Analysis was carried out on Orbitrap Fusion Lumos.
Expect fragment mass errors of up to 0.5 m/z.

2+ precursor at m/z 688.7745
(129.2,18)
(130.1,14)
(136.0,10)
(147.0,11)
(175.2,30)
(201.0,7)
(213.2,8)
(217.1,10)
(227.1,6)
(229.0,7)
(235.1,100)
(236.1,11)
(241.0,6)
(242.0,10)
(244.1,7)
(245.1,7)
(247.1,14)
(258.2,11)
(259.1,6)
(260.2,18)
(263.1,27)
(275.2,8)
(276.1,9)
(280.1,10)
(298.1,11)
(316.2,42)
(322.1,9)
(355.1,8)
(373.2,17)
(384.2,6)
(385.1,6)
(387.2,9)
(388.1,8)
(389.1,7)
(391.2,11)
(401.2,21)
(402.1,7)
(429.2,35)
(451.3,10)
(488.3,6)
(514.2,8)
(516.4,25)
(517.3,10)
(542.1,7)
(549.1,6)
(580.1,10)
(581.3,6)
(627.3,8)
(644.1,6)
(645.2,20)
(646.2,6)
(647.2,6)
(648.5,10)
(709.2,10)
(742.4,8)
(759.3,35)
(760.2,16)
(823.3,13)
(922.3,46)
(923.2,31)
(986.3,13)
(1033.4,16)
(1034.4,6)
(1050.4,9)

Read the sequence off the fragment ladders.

Given a precursor m/z of 688.7745 and a charge of 2+, the neutral mass equals 1375.534 Da.

Series: y; read from: C-terminus; start: water plus a proton (19.018):
y1 175.2: +156.2 = R
y2 322.1: +146.9 = perhaps F, or M(+15.99)
y3 451.3: +129.2 = E
y5 709.2: +257.9 = perhaps E + E
y6 823.3: +114.1 = N
y7 986.3: +163.0 = Y
Intact peptide (MH+) less the final y ion: 390.2 = residues left unassigned

b-ion ladder, read starting at the N-terminus, from a single proton (1.007):
b2 263.1: +262.1 = possibly D + F, or D + M(+15.99), or M + M, or V + Y (order not shown)
b3 391.2: +128.1 = K/Q

These steps get as far as [gap 262.1](K/Q)YN[gap 257.9]E[gap 146.9]R, leaving the gaps open.

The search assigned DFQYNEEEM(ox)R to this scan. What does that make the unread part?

DF accounts for the 262.1 gap (calc. 262.095).
EE accounts for the 257.9 gap (calc. 258.085).
M(ox) accounts for the 146.9 gap (calc. 147.035).
Total: 1375.535 Da calculated, 1375.534 Da from the precursor.

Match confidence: confident, 99%
Peak identities:
175.2	y(1)
322.1	y(2)
451.3	y(3)
709.2	y(5)
355.1	y(5)++
823.3	y(6)
986.3	y(7)
263.1	b(2)
391.2	b(3)
245.1	b(2)-H2O
373.2	b(3)-H2O
235.1	a(2)
136.0	immonium Y